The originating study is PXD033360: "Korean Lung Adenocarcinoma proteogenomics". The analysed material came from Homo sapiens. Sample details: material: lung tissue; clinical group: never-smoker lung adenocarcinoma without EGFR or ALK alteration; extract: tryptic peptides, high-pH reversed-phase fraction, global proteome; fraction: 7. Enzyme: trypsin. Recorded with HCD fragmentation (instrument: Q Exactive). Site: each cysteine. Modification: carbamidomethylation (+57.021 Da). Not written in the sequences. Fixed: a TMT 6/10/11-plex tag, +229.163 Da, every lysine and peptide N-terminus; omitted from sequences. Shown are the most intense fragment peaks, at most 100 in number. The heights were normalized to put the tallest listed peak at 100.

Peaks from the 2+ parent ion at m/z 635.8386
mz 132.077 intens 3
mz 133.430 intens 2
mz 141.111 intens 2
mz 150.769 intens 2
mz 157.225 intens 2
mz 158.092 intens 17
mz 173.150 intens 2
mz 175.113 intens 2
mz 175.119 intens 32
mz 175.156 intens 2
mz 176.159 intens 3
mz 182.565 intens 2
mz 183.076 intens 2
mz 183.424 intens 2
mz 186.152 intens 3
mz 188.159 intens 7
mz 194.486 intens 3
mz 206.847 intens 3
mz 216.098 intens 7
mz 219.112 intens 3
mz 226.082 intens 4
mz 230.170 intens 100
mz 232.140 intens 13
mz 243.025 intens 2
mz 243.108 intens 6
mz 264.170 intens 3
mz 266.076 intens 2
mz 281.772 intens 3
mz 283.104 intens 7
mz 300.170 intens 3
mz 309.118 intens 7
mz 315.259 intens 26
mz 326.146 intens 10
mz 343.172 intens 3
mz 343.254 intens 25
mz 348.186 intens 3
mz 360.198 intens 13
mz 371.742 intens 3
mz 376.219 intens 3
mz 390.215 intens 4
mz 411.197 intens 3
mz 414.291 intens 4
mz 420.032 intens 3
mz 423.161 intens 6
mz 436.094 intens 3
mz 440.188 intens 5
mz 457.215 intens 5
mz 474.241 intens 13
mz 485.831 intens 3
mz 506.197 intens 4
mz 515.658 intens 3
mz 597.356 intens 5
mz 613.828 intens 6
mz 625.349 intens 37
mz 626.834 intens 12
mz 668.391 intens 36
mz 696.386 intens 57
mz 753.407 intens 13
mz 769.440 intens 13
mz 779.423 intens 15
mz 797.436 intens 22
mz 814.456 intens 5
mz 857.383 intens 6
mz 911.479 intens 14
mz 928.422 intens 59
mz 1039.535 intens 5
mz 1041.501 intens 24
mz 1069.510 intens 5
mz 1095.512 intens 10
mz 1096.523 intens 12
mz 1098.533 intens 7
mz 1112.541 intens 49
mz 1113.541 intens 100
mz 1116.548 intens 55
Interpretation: LAD[Dehydrated]GGATNQGR
Posterior probability: 90%
Calculated monoisotopic mass: 1269.6629 Da
Matched intensity: 57%
Cleavages seen: 8 of 10
Protein match: Galectin-3-binding protein (LGALS3BP, Q08380)
Position in protein: 26-36
Precursor neutral mass: 1269.663 Da
Order not fixed by the main ion series: D3-G5
Identified fragments:
158.09 → y1-17
175.12 → y1
226.08 → AD[Dehydrated]G internal
230.17 → whole tag
232.14 → y2
283.10 → AD[Dehydrated]GG internal
315.26 → a1
343.17 → y3-17
343.25 → b1
360.20 → y3
414.29 → b2
457.22 → y4-17
474.24 → y4
597.36 → a5
625.35 → b5
626.83 → precursor-18^2+
668.39 → a6
696.39 → b6
769.44 → a7
779.42 → b7-18
797.44 → b7
857.38 → y9
911.48 → b8
928.42 → y10
1039.54 → b9